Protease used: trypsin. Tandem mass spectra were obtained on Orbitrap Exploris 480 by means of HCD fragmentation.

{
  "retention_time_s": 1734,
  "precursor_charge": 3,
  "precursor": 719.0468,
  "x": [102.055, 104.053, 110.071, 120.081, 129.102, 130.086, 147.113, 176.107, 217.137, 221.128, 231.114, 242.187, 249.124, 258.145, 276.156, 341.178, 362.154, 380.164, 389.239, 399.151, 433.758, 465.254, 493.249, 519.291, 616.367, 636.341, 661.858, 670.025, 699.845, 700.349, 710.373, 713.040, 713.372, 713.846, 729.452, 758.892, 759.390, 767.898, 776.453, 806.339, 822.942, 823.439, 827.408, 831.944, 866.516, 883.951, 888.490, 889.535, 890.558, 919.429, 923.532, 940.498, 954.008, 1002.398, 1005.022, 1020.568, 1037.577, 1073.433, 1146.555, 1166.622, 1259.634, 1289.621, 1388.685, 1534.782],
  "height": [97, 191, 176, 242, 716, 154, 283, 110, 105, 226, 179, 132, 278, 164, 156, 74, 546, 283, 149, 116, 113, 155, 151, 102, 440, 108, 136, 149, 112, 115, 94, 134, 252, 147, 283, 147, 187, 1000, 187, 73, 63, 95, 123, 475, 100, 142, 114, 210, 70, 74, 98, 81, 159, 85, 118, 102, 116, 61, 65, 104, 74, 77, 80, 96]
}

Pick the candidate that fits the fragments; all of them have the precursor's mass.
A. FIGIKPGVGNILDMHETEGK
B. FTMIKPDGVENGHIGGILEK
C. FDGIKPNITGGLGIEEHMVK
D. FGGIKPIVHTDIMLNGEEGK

Option B, FTMIKPDGVENGHIGGILEK.

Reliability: very strong, 99%
Identified fragments: 102.055 = immonium E, 104.053 = immonium M, 110.071 = immonium H, 120.081 = immonium F, 129.102 = y1-H2O, 130.086 = y1-NH3, 147.113 = y1, 221.128 = a2, 231.114 = b2-H2O, 242.187 = IK internal, 249.124 = b2, 258.145 = y2-H2O, 276.156 = y2, 362.154 = b3-H2O, 380.164 = b3, 389.239 = y3, 433.758 = y8++, 465.254 = a4, 493.249 = b4, 519.291 = y10++, 616.367 = y6, 636.341 = y18+++, 661.858 = y13++, 670.025 = y19+++, 710.373 = y14-H2O++, 713.040 = prec-H2O+++, 713.372 = prec-NH3+++, 713.846 = b13++, 729.452 = y7, 758.892 = y15-H2O++, 759.390 = y15-NH3++, 767.898 = y15++, 822.942 = y16-H2O++, 823.439 = y16-NH3++, 827.408 = b16++, 831.944 = y16++, 866.516 = y8, 883.951 = b17++, 888.490 = y17++, 923.532 = y9, 940.498 = b18++, 954.008 = y18++, 1005.022 = b19++, 1037.577 = y10, 1166.622 = y11, 1289.621 = b12, 1534.782 = y15